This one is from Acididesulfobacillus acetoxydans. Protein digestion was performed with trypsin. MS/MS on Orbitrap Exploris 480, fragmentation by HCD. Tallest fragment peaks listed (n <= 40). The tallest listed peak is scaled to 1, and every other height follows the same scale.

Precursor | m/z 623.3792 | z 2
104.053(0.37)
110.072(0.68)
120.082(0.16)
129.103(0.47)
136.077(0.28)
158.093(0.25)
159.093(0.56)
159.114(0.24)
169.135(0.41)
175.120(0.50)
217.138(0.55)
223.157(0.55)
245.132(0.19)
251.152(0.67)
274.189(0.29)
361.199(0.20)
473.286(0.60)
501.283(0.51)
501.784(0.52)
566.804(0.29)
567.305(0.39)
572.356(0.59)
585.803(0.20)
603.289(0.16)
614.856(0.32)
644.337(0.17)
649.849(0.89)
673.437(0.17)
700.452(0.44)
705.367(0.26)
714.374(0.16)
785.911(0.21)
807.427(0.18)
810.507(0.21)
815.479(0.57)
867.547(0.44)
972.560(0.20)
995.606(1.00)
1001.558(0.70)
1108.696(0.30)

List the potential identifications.
HLQGLLQIAPR - near certain

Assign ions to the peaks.
110.072,imm(H)
158.093,y1-NH3
175.120,y1
223.157,a2
251.152,b2
361.199,b3-H2O
867.547,y8
995.606,y9
1108.696,y10

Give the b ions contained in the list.
b2.

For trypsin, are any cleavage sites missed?
Missed cleavages: none.

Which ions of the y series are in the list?
y1, y8, y9 and y10.

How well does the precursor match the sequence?
m/z (calc) = 623.3749; error = +6.8 ppm.